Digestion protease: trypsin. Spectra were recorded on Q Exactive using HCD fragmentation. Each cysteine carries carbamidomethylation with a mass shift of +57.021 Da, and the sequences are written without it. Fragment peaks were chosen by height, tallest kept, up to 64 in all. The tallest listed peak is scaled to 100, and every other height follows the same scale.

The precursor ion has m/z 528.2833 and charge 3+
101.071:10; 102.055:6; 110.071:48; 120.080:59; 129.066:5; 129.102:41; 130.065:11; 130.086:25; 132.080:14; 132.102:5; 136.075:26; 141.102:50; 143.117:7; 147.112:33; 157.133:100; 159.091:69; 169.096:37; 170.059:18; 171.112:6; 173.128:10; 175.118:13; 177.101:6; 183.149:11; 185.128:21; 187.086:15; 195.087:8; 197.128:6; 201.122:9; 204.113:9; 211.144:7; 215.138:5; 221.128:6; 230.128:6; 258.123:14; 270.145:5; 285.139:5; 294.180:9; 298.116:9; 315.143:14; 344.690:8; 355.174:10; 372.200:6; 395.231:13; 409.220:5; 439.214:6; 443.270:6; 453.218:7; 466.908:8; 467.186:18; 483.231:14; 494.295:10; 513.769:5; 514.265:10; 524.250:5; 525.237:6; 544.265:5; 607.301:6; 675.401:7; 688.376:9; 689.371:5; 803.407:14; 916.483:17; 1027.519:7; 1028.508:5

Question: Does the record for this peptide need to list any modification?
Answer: No modification to report.

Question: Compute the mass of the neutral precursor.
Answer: A neutral mass of 1581.828 Da follows from (m/z − 1.00728) × 3.

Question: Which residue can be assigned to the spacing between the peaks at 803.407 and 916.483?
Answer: Subtraction gives 113.076, which matches the residue mass of leucine or isoleucine (L/I) (113.084).

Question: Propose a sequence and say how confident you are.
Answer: AIPAWQIDGHVTFK (99%)

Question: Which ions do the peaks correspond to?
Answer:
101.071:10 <immonium Q>; 102.055:6 <unknown>; 110.071:48 <immonium H>; 120.080:59 <immonium F>; 129.066:5 <unknown>; 129.102:41 <y1-H2O>; 130.065:11 <unknown>; 130.086:25 <y1-NH3>; 132.080:14 <unknown>; 132.102:5 <unknown>; 136.075:26 <unknown>; 141.102:50 <internal PA-CO>; 143.117:7 <unknown>; 147.112:33 <y1>; 157.133:100 <a2>; 159.091:69 <immonium W>; 169.096:37 <internal PA>; 170.059:18 <unknown>; 171.112:6 <unknown>; 173.128:10 <internal VT-CO>; 175.118:13 <unknown>; 177.101:6 <unknown>; 183.149:11 <internal IP-CO>; 185.128:21 <b2>; 187.086:15 <unknown>; 195.087:8 <internal GH>; 197.128:6 <unknown>; 201.122:9 <internal VT>; 204.113:9 <unknown>; 211.144:7 <internal IP>; 215.138:5 <unknown>; 221.128:6 <unknown>; 230.128:6 <internal AW-CO>; 258.123:14 <internal AW>; 270.145:5 <unknown>; 285.139:5 <unknown>; 294.180:9 <y2>; 298.116:9 <unknown>; 315.143:14 <internal WQ>; 344.690:8 <y6++>; 355.174:10 <internal PAW>; 372.200:6 <unknown>; 395.231:13 <y3>; 409.220:5 <unknown>; 439.214:6 <unknown>; 443.270:6 <unknown>; 453.218:7 <unknown>; 466.908:8 <y12+++>; 467.186:18 <unknown>; 483.231:14 <internal PAWQ>; 494.295:10 <y4>; 513.769:5 <y9-H2O++>; 514.265:10 <y9-NH3++>; 524.250:5 <unknown>; 525.237:6 <unknown>; 544.265:5 <unknown>; 607.301:6 <y10-NH3++>; 675.401:7 <unknown>; 688.376:9 <y6>; 689.371:5 <unknown>; 803.407:14 <y7>; 916.483:17 <y8>; 1027.519:7 <y9-NH3>; 1028.508:5 <unknown>